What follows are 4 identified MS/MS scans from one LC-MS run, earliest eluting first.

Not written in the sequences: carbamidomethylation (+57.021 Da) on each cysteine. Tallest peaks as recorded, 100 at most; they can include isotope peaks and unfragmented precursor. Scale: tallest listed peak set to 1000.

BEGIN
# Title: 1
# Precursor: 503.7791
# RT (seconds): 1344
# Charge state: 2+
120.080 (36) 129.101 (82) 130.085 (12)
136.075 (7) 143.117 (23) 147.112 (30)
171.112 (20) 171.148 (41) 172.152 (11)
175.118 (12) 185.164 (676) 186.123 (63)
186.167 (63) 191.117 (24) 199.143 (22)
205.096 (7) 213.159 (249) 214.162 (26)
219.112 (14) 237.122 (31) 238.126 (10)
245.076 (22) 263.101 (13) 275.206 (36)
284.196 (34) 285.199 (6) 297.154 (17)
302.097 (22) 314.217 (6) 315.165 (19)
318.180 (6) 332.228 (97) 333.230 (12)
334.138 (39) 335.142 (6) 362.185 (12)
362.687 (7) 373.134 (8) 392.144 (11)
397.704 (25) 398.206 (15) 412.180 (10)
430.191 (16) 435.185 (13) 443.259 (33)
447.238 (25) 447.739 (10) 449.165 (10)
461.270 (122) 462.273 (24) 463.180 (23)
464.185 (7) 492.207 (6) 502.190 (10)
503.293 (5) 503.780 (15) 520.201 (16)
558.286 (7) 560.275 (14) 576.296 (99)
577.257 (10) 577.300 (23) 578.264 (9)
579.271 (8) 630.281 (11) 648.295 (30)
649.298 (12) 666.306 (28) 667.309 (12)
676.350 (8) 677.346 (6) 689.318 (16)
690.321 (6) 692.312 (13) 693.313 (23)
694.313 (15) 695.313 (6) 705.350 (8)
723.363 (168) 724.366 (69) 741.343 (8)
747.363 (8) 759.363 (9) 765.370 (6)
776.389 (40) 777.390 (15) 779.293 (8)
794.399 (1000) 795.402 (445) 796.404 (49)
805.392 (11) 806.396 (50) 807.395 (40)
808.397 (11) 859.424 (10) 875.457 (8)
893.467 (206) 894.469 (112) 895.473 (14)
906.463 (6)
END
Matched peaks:
y(1)	147.11
y(2)	275.21
y(3)	332.23
y(4)	461.27
y(5)	576.30
y(6)	723.36
y(6)++	362.19
y(7)	794.40
y(7)++	397.70
y(8)	893.47
y(8)++	447.24
b(2)	213.16
b(3)	284.20
y(1)-H2O	129.10
y(1)-NH3	130.09
y(3)-H2O	314.22
y(4)-H2O	443.26
y(5)-H2O	558.29
y(6)-H2O	705.35
y(7)-H2O	776.39
y(8)-H2O	875.46
a(2)	185.16
parent++	503.78
internal VA-CO	143.12
internal VA	171.11
internal GK	186.12
internal AF-CO	191.12
internal AF	219.11
internal DE	245.08
internal FD	263.10
internal EGK-H2O	297.15
internal DEG	302.10
internal EGK	315.17
internal VAF	318.18
internal AFD	334.14
internal FDE	392.14
internal DEGK	430.19
internal FDEG	449.17
internal AFDE	463.18
imm(F)	120.08
a(2) 13C	186.17
b(2) 13C	214.16
b(3) 13C	285.20
y(3) 13C	333.23
internal AFD 13C	335.14
y(6)++ 13C	362.69
y(7)++ 13C	398.21
y(8)++ 13C	447.74
y(4) 13C	462.27
internal AFDE 13C	464.19
y(5) 13C	577.30
y(6) 13C	724.37
y(7)-H2O 13C	777.39
y(7) 13C	795.40
y(7) 13C2	796.40
y(8) 13C	894.47
y(8) 13C2	895.47
Best hit: IVAFDEGKK
ID confidence: 0.99
Could also be: none close
PTMs: none
Precursor mass error: -5.8 ppm
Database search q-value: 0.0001
Residues the ladder does not order: none

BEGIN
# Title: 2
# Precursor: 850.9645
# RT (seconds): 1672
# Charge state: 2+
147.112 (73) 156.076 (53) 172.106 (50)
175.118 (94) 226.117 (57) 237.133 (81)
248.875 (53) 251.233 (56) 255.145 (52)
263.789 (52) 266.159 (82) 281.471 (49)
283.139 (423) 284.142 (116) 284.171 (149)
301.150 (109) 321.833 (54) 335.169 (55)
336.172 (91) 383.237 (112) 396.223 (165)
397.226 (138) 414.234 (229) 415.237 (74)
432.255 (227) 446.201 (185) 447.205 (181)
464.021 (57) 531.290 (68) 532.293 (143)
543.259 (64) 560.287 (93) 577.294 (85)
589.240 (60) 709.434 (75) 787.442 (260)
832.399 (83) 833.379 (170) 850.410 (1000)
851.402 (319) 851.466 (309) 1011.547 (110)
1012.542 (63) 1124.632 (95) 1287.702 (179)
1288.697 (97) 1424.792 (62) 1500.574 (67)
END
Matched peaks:
y(1)	147.11
y(2)	284.17
y(3)	383.24
y(7)	709.43
y(10)	1011.55
y(11)	1124.63
y(12)	1287.70
b(3)	301.15
b(4)	414.23
b(5)	577.29
y(2)-H2O	266.16
b(3)-H2O	283.14
b(4)-H2O	396.22
internal VH	237.13
b(3)-H2O 13C	284.14
b(4) 13C	415.24
y(10) 13C	1012.54
y(12) 13C	1288.70
Best hit: GDKIYINTSGIGVVHK
ID confidence: 0.99
Could also be: none close
PTMs: none
Precursor mass error: -6.6 ppm
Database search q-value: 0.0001
Residues the ladder does not order: G1-K3, N7-S9, G10-V13

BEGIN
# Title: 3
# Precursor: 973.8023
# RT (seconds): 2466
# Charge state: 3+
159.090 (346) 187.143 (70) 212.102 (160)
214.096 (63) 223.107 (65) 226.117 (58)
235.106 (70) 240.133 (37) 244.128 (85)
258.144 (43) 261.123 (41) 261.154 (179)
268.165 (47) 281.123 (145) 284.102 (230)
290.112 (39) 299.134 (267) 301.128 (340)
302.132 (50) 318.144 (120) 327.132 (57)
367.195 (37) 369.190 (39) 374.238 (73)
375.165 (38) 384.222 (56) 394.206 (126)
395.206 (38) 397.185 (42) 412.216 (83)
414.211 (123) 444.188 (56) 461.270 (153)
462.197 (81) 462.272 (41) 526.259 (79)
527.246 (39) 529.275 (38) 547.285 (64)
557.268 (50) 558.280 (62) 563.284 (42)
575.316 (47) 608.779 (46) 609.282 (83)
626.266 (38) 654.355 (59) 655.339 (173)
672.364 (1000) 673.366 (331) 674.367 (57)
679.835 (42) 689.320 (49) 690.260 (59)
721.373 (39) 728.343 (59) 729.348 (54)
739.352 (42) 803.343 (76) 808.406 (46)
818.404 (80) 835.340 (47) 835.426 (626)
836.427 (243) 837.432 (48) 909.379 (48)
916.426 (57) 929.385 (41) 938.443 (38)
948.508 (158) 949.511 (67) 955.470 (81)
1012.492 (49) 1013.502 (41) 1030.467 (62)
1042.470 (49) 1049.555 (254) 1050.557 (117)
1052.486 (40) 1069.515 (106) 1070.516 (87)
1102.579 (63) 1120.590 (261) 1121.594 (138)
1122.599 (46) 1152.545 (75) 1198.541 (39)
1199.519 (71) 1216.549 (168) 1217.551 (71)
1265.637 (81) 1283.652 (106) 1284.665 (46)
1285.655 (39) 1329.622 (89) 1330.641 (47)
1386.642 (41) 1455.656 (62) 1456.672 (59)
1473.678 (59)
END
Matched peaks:
y(2)	261.15
y(3)	374.24
y(4)	461.27
y(5)	575.32
y(6)	672.36
y(7)	835.43
y(8)	948.51
y(9)	1049.56
y(10)	1120.59
y(11)	1283.65
b(2)	301.13
b(3)	414.21
b(6)	721.37
b(7)	808.41
b(8)	955.47
b(9)	1012.49
b(10)	1069.52
b(11)	1216.55
b(11)++	608.78
b(12)	1329.62
b(13)	1386.64
b(14)	1473.68
y(2)-NH3	244.13
y(5)-NH3	558.28
y(6)-H2O	654.36
y(6)-NH3	655.34
y(7)-NH3	818.40
y(10)-H2O	1102.58
y(11)-H2O	1265.64
b(2)-NH3	284.10
b(3)-NH3	397.19
b(8)-NH3	938.44
b(10)-NH3	1052.49
b(10)-H2O++	526.26
b(11)-CH4SO	1152.55
b(11)-H2O	1198.54
b(11)-NH3	1199.52
b(14)-H2O++	728.34
internal PN	212.10
internal SF	235.11
internal LGS-H2O	240.13
internal LGS	258.14
internal M(ox)L	261.12
internal PNS-H2O	281.12
internal PNS	299.13
internal GM(ox)L	318.14
internal YY	327.13
internal YPN	375.17
internal PNSI	412.22
internal YPNS	462.20
imm(W)	159.09
b(2) 13C	302.13
y(4) 13C	462.27
y(6) 13C	673.37
y(6) 13C2	674.37
y(7) 13C	836.43
y(7) 13C2	837.43
y(8) 13C	949.51
b(9) 13C	1013.50
y(9) 13C	1050.56
b(10) 13C	1070.52
y(10) 13C	1121.59
y(10) 13C2	1122.60
b(11) 13C	1217.55
y(11) 13C	1284.67
Best hit: WNILGHSFGGM(ox)LGSYYATIYPNSINK
ID confidence: 0.99
Could also be: none close
PTMs: oxidation on M11
Precursor mass error: -7.2 ppm
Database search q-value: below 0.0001
Residues the ladder does not order: W1-N2, L4-H6, N25-K26

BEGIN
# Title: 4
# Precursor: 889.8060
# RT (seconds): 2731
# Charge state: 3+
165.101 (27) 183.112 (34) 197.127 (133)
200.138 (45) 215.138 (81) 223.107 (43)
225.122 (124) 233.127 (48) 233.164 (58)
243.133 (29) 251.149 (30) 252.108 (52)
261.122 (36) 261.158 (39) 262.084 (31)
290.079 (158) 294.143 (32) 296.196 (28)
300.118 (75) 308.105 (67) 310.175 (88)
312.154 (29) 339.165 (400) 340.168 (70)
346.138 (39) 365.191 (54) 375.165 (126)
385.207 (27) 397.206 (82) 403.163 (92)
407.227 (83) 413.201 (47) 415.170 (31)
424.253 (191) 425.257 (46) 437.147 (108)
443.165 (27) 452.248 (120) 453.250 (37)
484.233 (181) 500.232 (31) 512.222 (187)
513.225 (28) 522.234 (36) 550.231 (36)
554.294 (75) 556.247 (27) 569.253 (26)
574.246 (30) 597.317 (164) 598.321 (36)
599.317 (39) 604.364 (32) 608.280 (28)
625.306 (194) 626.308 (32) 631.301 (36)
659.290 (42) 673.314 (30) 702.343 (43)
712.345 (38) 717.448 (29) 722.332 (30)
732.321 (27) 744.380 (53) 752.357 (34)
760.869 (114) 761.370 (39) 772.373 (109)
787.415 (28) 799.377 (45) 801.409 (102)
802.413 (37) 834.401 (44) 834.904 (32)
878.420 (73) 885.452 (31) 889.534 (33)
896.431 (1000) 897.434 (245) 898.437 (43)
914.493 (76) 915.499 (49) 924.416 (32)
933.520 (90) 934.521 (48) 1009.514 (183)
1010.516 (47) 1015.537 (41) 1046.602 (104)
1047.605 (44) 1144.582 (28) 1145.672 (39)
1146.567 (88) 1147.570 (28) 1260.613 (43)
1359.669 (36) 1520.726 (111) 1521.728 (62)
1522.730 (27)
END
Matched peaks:
y(5)	604.36
y(6)	717.45
y(8)	933.52
y(9)	1046.60
y(10)	1145.67
b(5)	631.30
b(6)	702.34
b(7)	801.41
b(8)	914.49
b(9)	1015.54
b(10)	1144.58
b(12)	1359.67
b(7) 13C	802.41
b(8) 13C	915.50
y(8) 13C	934.52
y(9) 13C	1047.61
Best hit: KPEFEAVLTETNYVISELKDTIK
ID confidence: 0.90
Could also be: none close
PTMs: none
Precursor mass error: -3.5 ppm
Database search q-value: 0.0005
Residues the ladder does not order: K1-E5, T11-N12, S16-E17, K19-K23

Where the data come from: Species of origin: Flavobacterium johnsoniae UW101. Sample details: strain: UW101; material: soluble fraction; extract: SDS-PAGE gel bands, trypsin digest. Digestion: trypsin. MS/MS acquired on Orbitrap Fusion Lumos.